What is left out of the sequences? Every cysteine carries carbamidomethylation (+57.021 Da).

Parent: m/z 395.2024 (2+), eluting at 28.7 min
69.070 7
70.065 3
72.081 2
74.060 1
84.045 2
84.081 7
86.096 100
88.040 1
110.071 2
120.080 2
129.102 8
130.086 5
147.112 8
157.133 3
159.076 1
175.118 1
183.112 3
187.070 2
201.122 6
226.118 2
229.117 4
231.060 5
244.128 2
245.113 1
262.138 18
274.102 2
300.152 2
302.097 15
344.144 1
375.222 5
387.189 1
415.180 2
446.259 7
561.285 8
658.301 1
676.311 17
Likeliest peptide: IDDAIDK (0.99)
Chemical formula: C33H56N8O14
Calculated mass: 788.3916 Da
Precursor error: -1.7 ppm
Share of listed intensity explained: 87%
Cleavages seen: 6 of 6
Neutral mass: 788.390 Da
Residues the ladder does not order: none
Explained peaks: 84.081 K-17 immonium, 86.096 L/I immonium, 88.040 D immonium, 129.102 y1-18, 130.086 y1-17, 147.112 y1, 159.076 DA-28 internal, 187.070 DA internal, 201.122 a2, 229.117 b2, 231.060 DD internal, 244.128 y2-18, 245.113 y2-17, 262.138 y2, 300.152 DAI internal, 302.097 DDA internal, 344.144 b3, 375.222 y3, 415.180 b4, 446.259 y4, 561.285 y5, 658.301 y6-18, 676.311 y6

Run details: Material from Mytilus edulis was analysed. Sample details: material: digestive gland mitochondria; extract: phosphoprotein enrichment; treatment: hypoxia-reoxygenation (10 min anoxia, 15 min reoxygenation). The protein sample was treated with trypsin for digestion. The experiment used Q Exactive as its mass spectrometer.